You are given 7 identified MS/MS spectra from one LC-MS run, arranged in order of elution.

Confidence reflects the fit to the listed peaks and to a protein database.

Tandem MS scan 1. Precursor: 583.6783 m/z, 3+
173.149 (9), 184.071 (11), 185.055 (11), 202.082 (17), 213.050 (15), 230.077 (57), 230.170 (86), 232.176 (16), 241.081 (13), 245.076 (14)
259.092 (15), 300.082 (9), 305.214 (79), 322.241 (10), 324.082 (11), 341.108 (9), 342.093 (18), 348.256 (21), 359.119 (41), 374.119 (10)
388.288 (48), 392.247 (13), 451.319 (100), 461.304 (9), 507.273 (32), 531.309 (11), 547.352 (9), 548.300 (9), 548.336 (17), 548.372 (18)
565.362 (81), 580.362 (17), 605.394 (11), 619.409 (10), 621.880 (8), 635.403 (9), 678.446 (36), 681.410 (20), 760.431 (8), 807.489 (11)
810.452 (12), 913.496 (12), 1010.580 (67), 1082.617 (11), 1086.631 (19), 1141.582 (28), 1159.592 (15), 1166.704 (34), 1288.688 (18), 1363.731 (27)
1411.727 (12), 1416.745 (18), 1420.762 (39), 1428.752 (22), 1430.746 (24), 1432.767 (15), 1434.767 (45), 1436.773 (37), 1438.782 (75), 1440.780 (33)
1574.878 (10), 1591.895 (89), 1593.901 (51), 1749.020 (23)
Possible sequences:
1) (tmtpro)-SDK(tmtpro)ETEK(tmtpro) (90%)
Cleavages seen: 6 of 6
Measured neutral mass: 1748.013 Da
Order not shown by the fragments: none
Peak labels:
* 451.319 = y1
* 305.214 = intact tag
* 507.273 = b2
* 1749.020 = parent
* 681.410 = y3
* 580.362 = y2
* 392.247 = b1
* 810.452 = y4
* 621.880 = y5++

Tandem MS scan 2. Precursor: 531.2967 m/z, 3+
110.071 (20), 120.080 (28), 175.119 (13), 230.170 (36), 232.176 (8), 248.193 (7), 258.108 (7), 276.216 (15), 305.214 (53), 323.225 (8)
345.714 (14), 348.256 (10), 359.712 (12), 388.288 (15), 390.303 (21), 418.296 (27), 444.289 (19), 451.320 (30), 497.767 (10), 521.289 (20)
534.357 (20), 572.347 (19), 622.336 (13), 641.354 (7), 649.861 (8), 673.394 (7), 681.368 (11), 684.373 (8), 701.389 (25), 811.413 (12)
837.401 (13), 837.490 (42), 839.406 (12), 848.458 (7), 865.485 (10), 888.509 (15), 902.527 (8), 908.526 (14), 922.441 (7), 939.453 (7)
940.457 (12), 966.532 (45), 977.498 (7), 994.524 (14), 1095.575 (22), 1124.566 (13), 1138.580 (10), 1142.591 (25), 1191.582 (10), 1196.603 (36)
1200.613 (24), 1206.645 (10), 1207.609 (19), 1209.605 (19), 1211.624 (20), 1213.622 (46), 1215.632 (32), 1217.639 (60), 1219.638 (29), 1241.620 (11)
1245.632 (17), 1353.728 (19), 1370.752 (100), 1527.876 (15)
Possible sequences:
1) (tmtpro)-RQEFEM(ox)K(tmtpro) (90%)
Cleavages seen: 4 of 6
Measured neutral mass: 1590.868 Da
Order not shown by the fragments: R1-E3
Peak labels:
* 305.214 = intact tag
* 966.532 = a5
* 837.490 = a4
* 451.320 = y1
* 120.080 = imm. F
* 701.389 = b3-NH3
* 534.357 = y2-CH4SO
* 572.347 = b2-NH3
* 994.524 = b5
* 359.712 = b3++
* 865.485 = b4
* 497.767 = b5++
* 977.498 = b5-NH3
* 848.458 = b4-NH3

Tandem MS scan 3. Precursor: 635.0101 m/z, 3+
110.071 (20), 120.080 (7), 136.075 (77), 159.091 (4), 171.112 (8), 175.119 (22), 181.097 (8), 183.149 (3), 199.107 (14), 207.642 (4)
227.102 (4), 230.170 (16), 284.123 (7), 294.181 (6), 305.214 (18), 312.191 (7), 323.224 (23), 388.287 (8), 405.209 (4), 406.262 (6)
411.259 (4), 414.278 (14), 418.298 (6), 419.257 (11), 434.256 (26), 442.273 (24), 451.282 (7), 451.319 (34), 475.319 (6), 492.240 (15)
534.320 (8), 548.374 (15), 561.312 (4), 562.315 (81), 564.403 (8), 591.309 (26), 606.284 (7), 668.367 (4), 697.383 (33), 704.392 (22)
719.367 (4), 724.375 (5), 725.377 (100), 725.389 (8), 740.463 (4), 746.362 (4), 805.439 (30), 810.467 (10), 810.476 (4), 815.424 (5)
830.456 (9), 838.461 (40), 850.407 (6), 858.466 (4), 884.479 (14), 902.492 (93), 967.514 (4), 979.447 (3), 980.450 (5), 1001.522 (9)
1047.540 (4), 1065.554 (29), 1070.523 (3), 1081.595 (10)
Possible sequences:
1) (tmtpro)-EQYIYPTIVSTER (99%)
Cleavages seen: 11 of 12
Measured neutral mass: 1902.008 Da
Order not shown by the fragments: T11-E12
Peak labels:
* 725.377 = b3
* 902.492 = y8
* 562.315 = b2
* 136.075 = imm. Y
* 838.461 = b4
* 697.383 = a3
* 805.439 = y7
* 1065.554 = y9
* 591.309 = y5
* 434.256 = b1
* 704.392 = y6
* 175.119 = y1
* 305.214 = intact tag
* 492.240 = y4
* 199.107 = PT internal
* 884.479 = y8-H2O
* 810.467 = a4
* 1001.522 = b5
* 534.320 = a2
* 181.097 = PT-H2O internal
* 171.112 = PT-CO internal
* 312.191 = PTI internal
* 294.181 = PTI-H2O internal
* 406.262 = a1
* 1047.540 = y9-H2O
* 405.209 = y3
* 411.259 = PTIV internal

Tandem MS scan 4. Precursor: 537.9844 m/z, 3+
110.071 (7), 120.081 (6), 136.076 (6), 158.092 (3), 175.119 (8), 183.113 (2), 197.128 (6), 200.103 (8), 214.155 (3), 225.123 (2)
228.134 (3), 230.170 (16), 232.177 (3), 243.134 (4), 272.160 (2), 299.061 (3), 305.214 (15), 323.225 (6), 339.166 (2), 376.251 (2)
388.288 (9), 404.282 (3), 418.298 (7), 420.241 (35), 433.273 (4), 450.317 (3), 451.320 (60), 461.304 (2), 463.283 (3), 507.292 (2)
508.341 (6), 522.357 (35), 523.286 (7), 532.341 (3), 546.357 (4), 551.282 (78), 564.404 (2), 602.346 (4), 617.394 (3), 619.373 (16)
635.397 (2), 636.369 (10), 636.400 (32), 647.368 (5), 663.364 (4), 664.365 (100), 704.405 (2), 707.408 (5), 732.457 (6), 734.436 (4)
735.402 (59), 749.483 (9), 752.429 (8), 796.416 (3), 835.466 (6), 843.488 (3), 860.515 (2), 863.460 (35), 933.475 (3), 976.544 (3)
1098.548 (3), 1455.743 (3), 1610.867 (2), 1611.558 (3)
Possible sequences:
1) (tmtpro)-DMLAQLNAK(tmtpro) (99%)
Cleavages seen: 8 of 8
Measured neutral mass: 1610.931 Da
Order not shown by the fragments: none
Peak labels:
* 664.365 = b3
* 551.282 = b2
* 451.320 = y1
* 735.402 = b4
* 420.241 = b1
* 522.357 = y2
* 863.460 = b5
* 636.400 = y3
* 619.373 = y3-NH3
* 305.214 = intact tag
* 636.369 = a3
* 749.483 = y4
* 200.103 = AQ internal
* 523.286 = a2
* 835.466 = a5
* 732.457 = y4-NH3
* 707.408 = a4
* 228.134 = LN internal
* 976.544 = b6
* 860.515 = y5-NH3

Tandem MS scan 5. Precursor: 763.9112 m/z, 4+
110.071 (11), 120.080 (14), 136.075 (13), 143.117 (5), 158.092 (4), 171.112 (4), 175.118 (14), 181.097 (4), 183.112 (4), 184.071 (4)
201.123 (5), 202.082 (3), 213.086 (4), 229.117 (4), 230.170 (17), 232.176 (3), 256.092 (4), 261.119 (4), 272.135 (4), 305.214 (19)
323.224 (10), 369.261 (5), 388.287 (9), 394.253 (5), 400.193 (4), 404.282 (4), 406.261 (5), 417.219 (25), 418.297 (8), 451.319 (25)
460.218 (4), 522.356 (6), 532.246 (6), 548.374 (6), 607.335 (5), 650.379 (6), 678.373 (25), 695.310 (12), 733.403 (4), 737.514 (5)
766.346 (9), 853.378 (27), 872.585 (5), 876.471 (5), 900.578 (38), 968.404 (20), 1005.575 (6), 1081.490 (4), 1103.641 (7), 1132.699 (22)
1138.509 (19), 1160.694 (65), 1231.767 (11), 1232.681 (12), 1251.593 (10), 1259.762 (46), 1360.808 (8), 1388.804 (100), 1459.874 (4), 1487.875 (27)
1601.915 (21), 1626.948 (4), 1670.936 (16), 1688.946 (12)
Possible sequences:
1) (tmtpro)-K(tmtpro)YPYVEVNSILGIDSAYDQNR (99%)
Cleavages seen: 18 of 20
Measured neutral mass: 3051.616 Da
Order not shown by the fragments: P3-Y4, Q19-N20
Peak labels:
* 1388.804 = b6
* 1160.694 = b4
* 1259.762 = b5
* 900.578 = b2
* 1487.875 = b7
* 853.378 = y7
* 417.219 = y3
* 1132.699 = a4
* 1601.915 = b8
* 968.404 = y8
* 1138.509 = y10
* 305.214 = intact tag
* 1670.936 = b9-H2O
* 175.118 = y1
* 136.075 = imm. Y
* 695.310 = y5
* 1688.946 = b9
* 1231.767 = a5
* 1251.593 = y11
* 766.346 = y6
* 1360.808 = a6
* 532.246 = y4
* 143.117 = LG-CO internal
* 201.123 = SI internal
* 737.514 = b1
* 872.585 = a2
* 369.261 = b1++
* 183.112 = SI-H2O internal
* 400.193 = y3-NH3
* 229.117 = VE internal
* 184.071 = NS-H2O internal
* 171.112 = LG internal
* 272.135 = y2-NH3
* 1081.490 = y9
* 158.092 = y1-NH3
* 1459.874 = a7
* 202.082 = NS internal

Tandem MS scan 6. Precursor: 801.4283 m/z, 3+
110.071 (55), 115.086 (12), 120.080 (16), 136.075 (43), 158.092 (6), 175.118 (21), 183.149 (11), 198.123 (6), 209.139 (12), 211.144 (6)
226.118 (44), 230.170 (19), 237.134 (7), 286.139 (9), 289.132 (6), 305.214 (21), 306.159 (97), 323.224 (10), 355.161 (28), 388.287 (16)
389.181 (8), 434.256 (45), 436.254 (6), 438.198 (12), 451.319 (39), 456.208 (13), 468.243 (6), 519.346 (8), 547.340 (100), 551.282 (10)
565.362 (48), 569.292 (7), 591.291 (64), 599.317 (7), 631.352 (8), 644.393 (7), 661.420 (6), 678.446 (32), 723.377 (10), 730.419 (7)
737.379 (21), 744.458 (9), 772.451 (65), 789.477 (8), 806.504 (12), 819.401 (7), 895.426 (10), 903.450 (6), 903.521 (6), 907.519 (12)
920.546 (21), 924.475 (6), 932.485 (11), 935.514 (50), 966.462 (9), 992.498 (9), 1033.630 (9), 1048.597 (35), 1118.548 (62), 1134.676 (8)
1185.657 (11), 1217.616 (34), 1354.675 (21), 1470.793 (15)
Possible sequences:
1) (tmtpro)-EIPQYLHVGEIIDGIDMR (99%)
Cleavages seen: 13 of 17
Measured neutral mass: 2401.263 Da
Order not shown by the fragments: G9-E10, I12-D13, G14-D16
Peak labels:
* 547.340 = b2
* 306.159 = y2
* 772.451 = b4
* 591.291 = y5
* 1118.548 = y10
* 110.071 = imm. H
* 935.514 = b5
* 434.256 = b1
* 226.118 = PQ internal
* 136.075 = imm. Y
* 1048.597 = b6
* 1217.616 = y11
* 1354.675 = y12
* 175.118 = y1
* 305.214 = intact tag
* 1470.793 = b10
* 209.139 = HV-CO internal
* 907.519 = a5
* 932.485 = y8
* 183.149 = IP-CO internal
* 1185.657 = b7
* 286.139 = VGE internal
* 744.458 = a4
* 389.181 = PQY internal
* 519.346 = a2
* 819.401 = y7
* 237.134 = HV internal
* 644.393 = b3
* 198.123 = PQ-CO internal
* 211.144 = IP internal
* 289.132 = y2-NH3
* 158.092 = y1-NH3

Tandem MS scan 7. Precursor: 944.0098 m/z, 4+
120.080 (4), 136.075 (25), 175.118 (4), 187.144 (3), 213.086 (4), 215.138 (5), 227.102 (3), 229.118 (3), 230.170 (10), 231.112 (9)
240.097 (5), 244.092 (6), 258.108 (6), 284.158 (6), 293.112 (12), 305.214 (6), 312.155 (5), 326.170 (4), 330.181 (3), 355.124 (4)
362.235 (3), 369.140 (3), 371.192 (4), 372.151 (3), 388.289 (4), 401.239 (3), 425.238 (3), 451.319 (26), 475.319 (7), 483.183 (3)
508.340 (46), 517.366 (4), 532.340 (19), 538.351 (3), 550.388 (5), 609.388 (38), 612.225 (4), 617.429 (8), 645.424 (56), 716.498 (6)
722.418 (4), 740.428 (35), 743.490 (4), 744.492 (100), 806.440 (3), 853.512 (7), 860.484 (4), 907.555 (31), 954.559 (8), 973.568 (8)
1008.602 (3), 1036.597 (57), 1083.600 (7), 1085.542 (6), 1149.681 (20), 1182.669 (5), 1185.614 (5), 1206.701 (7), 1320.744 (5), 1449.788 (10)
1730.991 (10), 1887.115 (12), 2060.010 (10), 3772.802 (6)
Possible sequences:
1) (tmtpro)-GLGLVYELGNEQDQQELVSTLVETLMTGK(tmtpro) (99%)
Cleavages seen: 19 of 28
Measured neutral mass: 3772.010 Da
Order not shown by the fragments: Q12-L21
Peak labels:
* 744.492 = b5
* 1036.597 = b7
* 645.424 = b4
* 508.340 = y2
* 609.388 = y3
* 740.428 = y4
* 907.555 = b6
* 451.319 = y1
* 136.075 = imm. Y
* 1149.681 = b8
* 532.340 = b3
* 293.112 = YE internal
* 2060.010 = b16-H2O
* 1449.788 = b11
* 954.559 = y6
* 617.429 = a4
* 475.319 = b2
* 1206.701 = b9
* 1083.600 = y7
* 853.512 = y5
* 305.214 = intact tag
* 244.092 = NE internal
* 716.498 = a5
* 258.108 = EQ internal
* 240.097 = EQ-H2O internal
* 1182.669 = y8
* 215.138 = TL internal
* 1320.744 = b10
* 371.192 = QEL internal
* 722.418 = y4-H2O
* 362.235 = b1
* 372.151 = NEQ internal
* 1008.602 = a7
* 401.239 = LVST internal
* 229.118 = VE internal
* 187.144 = TL-CO internal

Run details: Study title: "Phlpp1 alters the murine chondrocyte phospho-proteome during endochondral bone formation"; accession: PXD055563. Organism of origin: Mus musculus. Experimental condition: material: chondrocytes; extract: total protein (unenriched); fraction: 01. Digested with trypsin. The instrument in this experiment was Orbitrap Fusion Lumos.